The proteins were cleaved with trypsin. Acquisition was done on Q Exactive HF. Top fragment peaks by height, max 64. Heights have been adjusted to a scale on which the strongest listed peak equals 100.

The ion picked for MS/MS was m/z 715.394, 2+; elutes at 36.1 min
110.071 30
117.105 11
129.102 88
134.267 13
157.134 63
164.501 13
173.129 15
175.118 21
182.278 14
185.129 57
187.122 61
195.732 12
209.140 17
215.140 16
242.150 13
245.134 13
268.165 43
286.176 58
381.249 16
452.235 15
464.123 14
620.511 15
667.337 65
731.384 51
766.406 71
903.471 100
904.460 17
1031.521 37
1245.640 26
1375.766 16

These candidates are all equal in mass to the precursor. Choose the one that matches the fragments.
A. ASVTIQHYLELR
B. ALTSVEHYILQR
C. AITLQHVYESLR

C, namely AITLQHVYESLR. The counts of b and y ions that match are 1 for A, 4 for B and 9 for C.

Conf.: very high
Peak identities: 175.118 (y1+); 667.337 (y5+); 766.406 (y6+); 903.471 (y7+); 452.235 (y7++); 1031.521 (y8+); 1245.640 (y10+); 185.129 (b2+); 286.176 (b3+); 268.165 (b3-H2O+); 381.249 (b4-H2O+); 157.134 (a2+); 215.140 (int(IT)); 242.150 (int(LQ)); 110.071 (imm(H))